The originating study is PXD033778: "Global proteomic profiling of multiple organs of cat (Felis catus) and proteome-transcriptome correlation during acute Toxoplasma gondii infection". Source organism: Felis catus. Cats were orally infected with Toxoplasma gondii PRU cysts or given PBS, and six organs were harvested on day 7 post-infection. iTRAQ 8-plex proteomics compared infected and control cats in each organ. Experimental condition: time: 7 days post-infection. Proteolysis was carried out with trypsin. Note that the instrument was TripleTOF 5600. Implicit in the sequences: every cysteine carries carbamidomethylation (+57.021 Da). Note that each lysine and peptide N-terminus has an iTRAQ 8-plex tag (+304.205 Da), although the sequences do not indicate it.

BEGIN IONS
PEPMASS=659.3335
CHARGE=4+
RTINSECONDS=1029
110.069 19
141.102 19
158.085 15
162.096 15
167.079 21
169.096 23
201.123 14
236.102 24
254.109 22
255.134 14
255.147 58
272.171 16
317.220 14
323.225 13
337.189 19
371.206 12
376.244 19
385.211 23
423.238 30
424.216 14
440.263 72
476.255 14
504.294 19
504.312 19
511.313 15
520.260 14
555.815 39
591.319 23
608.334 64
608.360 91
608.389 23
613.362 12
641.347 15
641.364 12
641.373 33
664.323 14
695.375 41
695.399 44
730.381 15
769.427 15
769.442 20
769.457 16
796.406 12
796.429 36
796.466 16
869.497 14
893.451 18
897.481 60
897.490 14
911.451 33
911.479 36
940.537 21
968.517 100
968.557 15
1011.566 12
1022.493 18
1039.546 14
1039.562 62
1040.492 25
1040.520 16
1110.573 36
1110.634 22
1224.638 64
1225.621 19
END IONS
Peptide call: AQHQQAAANPSSVEDTSPAPAPR (99%)
Cleavages seen: 15 of 22
Taxon: Felis catus
Neutral mass: 2633.305 Da
Residues the ladder does not order: A8-N9, P10-V13, P18-A19, P20-A21, P22-R23
Peak labels: 110.069 H immonium, 141.102 internal-PA-CO, 169.096 internal-PA, 255.147 y2-NH3, 272.171 y2, 376.244 b1, 385.211 b4²⁺, 423.238 y4-NH3, 440.263 y4, 476.255 b6-NH3²⁺, 504.312 b2, 591.319 y6-NH3, 608.360 y6, 613.362 a3, 641.364 b3, 695.375 y7, 769.427 b4, 796.429 y8, 893.451 y9-H2O, 897.481 b5, 911.451 y9, 968.517 b6, 1011.566 a7, 1022.493 y10-H2O, 1039.562 b7, 1040.492 y10, 1224.638 b9